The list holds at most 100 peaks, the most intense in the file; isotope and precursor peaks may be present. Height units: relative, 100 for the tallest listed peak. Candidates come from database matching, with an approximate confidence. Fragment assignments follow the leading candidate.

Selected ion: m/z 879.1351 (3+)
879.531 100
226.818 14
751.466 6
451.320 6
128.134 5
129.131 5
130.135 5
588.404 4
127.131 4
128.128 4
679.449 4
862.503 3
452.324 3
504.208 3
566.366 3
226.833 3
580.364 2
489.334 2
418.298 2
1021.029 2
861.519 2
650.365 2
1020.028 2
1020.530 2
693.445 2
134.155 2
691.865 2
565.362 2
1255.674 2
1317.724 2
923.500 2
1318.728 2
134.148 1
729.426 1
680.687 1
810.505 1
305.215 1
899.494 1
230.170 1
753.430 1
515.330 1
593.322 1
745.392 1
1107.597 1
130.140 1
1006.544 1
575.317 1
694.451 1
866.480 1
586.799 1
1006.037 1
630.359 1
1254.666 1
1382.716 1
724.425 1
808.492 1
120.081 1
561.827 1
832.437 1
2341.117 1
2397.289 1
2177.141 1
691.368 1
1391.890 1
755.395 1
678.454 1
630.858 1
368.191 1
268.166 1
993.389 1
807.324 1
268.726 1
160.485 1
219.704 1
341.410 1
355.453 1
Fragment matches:
120.081,F immonium
127.131,tag reporter
128.128,tag reporter
128.134,tag reporter
129.131,tag reporter
130.135,tag reporter
130.140,tag reporter
134.148,tag reporter
134.155,tag reporter
305.215,cleaved tag
418.298,b1
489.334,b2
504.208,int(PGSFD)
515.330,y4
588.404,b3
630.359,y5
691.368,y12(2+)
691.865,y12(2+) 13C
729.426,y6
751.466,b4
866.480,y7
923.500,y8
1006.544,y9-CH4SO
1254.666,b9
1255.674,b9 13C
1317.724,y12-CH4SO
1318.728,y12-CH4SO 13C
2397.289,b20-CH4SO
Peptide matches:
#1 [+304.2071]-IAVYPGSFDPITM[+15.9949]GHVDIINR 98%
Modifications: a TMTpro tag on the N-terminus and oxidation on M13 | Molecular formula: C113[13C]7H188N28[15N]2O34S | Theoretical neutral mass: 2634.3800 Da | Share of listed intensity explained: 26% | Cleavages seen: 10 of 20 | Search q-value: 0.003 | Protein: Phosphopantetheine adenylyltransferase (coaD, Q6MQ60) | Species: Bdellovibrio bacteriovorus | Observed mass: 2634.383 Da

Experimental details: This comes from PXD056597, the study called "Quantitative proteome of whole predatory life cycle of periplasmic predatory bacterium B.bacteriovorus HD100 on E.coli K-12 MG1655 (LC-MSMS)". The biological source of the sample is Bdellovibrio bacteriovorus HD100. Sample conditions: strain: HD100 and K-12 MG1655; material: cell pellet; genotype: wild type; medium: Ca/HEPES buffer. Proteins were cut into peptides with trypsin. MS used: Orbitrap Fusion Lumos.